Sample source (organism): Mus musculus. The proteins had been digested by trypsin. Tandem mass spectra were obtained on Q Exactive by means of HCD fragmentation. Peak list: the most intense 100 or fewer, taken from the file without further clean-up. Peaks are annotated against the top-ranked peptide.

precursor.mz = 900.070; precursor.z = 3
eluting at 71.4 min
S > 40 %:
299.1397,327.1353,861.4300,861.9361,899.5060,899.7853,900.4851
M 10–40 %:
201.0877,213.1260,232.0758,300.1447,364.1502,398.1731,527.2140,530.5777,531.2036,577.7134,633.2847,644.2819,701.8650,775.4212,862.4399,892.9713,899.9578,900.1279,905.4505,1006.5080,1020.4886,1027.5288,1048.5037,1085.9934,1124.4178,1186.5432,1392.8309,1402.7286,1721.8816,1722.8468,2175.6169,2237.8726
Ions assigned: 775.4212 -> y6, 1721.8816 -> y15, 861.4300 -> y15(2+), 1020.4886 -> y18(2+) +C[+57.0215]AS, 1085.9934 -> y19(2+) +M, 327.1353 -> b2 +YY, 398.1731 -> b3 +A, 527.2140 -> b4 +E, 299.1397 -> a2, 201.0877 -> internal AE, 232.0758 -> internal C[+57.0215]A, 364.1502 -> internal YAE, 300.1447 -> a2 13C, 861.9361 -> y15(2+) 13C, 862.4399 -> y15(2+) 13C2
Best hit: YYAEMC[+57.0215]ASPGQSDTTFLEEELKK with an M+1 precursor, probability 80%
Neutral mass: 2697.188 Da (M+1 peak)